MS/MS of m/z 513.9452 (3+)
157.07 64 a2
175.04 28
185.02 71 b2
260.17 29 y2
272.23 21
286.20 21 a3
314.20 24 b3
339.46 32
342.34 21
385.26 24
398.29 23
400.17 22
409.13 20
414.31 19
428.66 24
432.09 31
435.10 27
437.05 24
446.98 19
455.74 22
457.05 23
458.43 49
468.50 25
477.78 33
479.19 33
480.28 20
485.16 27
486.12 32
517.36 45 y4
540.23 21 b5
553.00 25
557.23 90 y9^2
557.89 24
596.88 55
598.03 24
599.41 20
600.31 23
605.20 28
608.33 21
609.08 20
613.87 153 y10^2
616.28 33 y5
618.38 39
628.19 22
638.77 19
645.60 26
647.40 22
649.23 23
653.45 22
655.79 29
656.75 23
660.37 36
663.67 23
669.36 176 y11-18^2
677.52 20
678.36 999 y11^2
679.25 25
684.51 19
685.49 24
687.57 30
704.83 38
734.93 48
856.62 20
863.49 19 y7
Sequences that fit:
- ALELLHSC[+57.0215]VQELK (prob. 0.99)
Calculated mass: 1538.8127 Da; Precursor mass error: +0.7 ppm; Bond coverage: 8 of 12; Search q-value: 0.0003; Order not fixed by the main ion series: A1-L2, S7-C8, Q10-E11, L12-K13

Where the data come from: Species listed for the study: Mus musculus and Rattus norvegicus. Recorded for this sample: material: brain membrane fraction; treatment: affinity purification with anti-NRX1A; method: Orbitrap Elite, CID top10. Protease used: trypsin. Fragments were measured at unit resolution, so match them within 0.5 m/z.